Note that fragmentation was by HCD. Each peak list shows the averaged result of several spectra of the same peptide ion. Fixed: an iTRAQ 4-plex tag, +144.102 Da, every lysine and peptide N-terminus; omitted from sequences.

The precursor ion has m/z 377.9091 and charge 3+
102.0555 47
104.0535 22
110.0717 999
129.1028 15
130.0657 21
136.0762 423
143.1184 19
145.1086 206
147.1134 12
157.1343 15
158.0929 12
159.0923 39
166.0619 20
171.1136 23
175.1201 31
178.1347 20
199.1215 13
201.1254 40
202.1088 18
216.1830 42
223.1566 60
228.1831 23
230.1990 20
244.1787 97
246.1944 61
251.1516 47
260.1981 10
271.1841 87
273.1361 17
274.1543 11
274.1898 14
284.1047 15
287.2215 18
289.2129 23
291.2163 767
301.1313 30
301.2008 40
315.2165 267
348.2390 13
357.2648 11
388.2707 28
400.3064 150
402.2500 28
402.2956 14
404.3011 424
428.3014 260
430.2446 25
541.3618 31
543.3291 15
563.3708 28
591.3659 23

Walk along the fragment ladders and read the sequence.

Precursor record: m/z 377.9091 | charge 3+ | neutral mass 1130.705 Da.

y fragments, read from the C-terminus, starting with one water and one proton (19.018):
y1 291.2163: +272.1985 = K(+144.10)
y2 404.3011: +113.0848 = L/I
y3 541.3618: +137.0607 = H
Whole peptide (MH+) minus the last y ion: 590.35 = a gap of unknown composition

b ions: N-terminus first, starting mass one proton (1.007):
b1 244.1787: +243.1714 = V with the terminal +144.10
b2 315.2165: +71.0378 = A
b3 428.3014: +113.0849 = L/I
b4 591.3659: +163.0645 = Y
MH+ minus water minus the last b ion: 522.34 = a gap of unknown composition

VALYHLK, calculated mass 1130.706 Da, is the peptide that was matched. The steps do not tell L from I, so the letters chosen there are not shown by the ladders.

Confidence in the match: confident
Fragment assignments: 110.0717 = imm H | 136.0762 = imm Y | 145.1086 = intact tag | 216.1830 = a1 | 223.1566 = internal HL-CO | 244.1787 = b1 | 251.1516 = internal HL | 271.1841 = y3++ | 273.1361 = internal YH-CO | 274.1898 = y1-NH3 | 287.2215 = a2 | 291.2163 = y1 | 301.1313 = internal YH | 315.2165 = b2 | 400.3064 = a3 | 404.3011 = y2 | 428.3014 = b3 | 541.3618 = y3 | 563.3708 = a4 | 591.3659 = b4